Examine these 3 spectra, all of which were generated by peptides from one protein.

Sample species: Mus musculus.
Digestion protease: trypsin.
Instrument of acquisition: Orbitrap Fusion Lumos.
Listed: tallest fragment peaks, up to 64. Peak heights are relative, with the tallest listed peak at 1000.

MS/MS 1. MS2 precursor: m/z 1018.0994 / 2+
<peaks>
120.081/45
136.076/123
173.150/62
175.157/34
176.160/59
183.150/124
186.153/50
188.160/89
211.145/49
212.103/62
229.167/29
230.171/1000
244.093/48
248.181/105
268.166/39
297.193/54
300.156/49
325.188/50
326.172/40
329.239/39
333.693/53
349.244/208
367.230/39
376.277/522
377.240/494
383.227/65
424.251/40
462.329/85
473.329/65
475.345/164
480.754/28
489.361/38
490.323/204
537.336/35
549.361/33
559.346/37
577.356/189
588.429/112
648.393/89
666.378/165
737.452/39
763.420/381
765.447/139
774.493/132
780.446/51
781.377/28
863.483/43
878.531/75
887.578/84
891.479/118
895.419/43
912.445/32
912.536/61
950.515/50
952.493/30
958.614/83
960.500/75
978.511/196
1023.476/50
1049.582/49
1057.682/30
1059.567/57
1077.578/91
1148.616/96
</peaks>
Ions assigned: 230.17 is whole tag, 376.28 is y1, 377.24 is b1, 763.42 is b5, 349.24 is a1, 490.32 is b2, 978.51 is b7, 577.36 is b3, 475.35 is y2, 774.49 is y5, 891.48 is b6, 588.43 is y3, 1148.62 is b9, 1077.58 is b8, 648.39 is b4, 462.33 is a2, 887.58 is y6, 958.61 is y7, 960.50 is b7-H2O, 1059.57 is b8-H2O, 950.52 is a7, 1049.58 is a8, 300.16 is LGE internal, 244.09 is DQ internal, 120.08 is imm F, 863.48 is a6, 559.35 is b3-H2O, 549.36 is a3, 1057.68 is y8
Top hit: (+229.16)-FISADQSVALGELVK(+229.16), 0.99

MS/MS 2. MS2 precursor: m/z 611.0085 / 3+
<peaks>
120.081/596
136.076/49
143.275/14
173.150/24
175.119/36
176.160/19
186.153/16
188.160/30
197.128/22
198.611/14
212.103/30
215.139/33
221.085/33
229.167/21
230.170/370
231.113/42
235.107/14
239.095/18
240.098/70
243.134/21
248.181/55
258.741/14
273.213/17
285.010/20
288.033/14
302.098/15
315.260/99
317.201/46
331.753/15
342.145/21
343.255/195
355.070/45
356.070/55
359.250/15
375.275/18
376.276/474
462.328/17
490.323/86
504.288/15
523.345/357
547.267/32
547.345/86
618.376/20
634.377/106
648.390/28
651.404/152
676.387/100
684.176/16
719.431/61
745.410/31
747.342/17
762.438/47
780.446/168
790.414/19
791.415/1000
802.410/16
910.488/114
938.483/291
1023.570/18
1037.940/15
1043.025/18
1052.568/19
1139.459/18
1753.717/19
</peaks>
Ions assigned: 791.42 is b5, 120.08 is imm F, 376.28 is y1, 230.17 is whole tag, 523.35 is y2, 938.48 is b6, 343.26 is b1, 780.45 is y4, 651.40 is y3, 910.49 is a6, 634.38 is y3-NH3, 676.39 is b4, 315.26 is a1, 490.32 is b2, 547.35 is b3, 762.44 is y4-H2O, 215.14 is IE-CO internal, 648.39 is a4, 243.13 is IE internal, 1023.57 is y6-NH3, 462.33 is a2, 359.25 is y1-NH3, 302.10 is GED internal
Top hit: (+229.16)-IFGEDFIEQFK(+229.16), 0.99

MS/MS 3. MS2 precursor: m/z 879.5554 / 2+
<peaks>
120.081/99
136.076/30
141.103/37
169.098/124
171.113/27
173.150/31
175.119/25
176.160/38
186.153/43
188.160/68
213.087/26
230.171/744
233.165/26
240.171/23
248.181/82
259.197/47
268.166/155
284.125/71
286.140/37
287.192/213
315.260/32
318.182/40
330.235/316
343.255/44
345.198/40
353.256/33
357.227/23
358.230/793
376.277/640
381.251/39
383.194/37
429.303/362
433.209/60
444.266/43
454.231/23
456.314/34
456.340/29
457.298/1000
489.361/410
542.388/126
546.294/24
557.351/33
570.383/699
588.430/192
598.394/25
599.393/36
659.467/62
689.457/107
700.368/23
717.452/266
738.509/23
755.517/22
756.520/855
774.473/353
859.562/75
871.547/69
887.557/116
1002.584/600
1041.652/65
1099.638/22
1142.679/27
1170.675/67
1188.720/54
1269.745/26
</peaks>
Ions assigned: 457.30 is b3, 756.52 is y5, 358.23 is b2, 230.17 is whole tag, 570.38 is b4, 376.28 is y1, 1002.58 is b8, 489.36 is y2, 429.30 is a3, 774.47 is b6, 330.24 is a2, 717.45 is b5, 287.19 is b1, 588.43 is y3, 268.17 is PAV internal, 542.39 is a4, 169.10 is PA internal, 887.56 is b7, 689.46 is a5, 120.08 is imm F, 859.56 is a7, 284.13 is DPA internal, 871.55 is y6, 1170.68 is b10, 1041.65 is y8, 659.47 is y4, 433.21 is FGLD internal, 1188.72 is y9, 259.20 is a1, 318.18 is LFG internal, 381.25 is PAVI internal, 141.10 is PA-CO internal, 383.19 is GLDP internal, 286.14 is GLD internal, 171.11 is AV internal, 1142.68 is a10, 1269.75 is b11, 213.09 is DP internal, 1099.64 is b9
Top hit: (+229.16)-GAVLFGLDPAVIK(+229.16), 0.99

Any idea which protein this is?
Heat shock 70 kDa protein 12A (Hspa12a, Q8K0U4).

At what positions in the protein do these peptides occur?
IFGEDFIEQFK (362-372), GAVLFGLDPAVIK (517-529), FISADQSVALGELVK (571-585).

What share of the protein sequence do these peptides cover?
The peptides cover 39 of the 675 residues, i.e. 6%.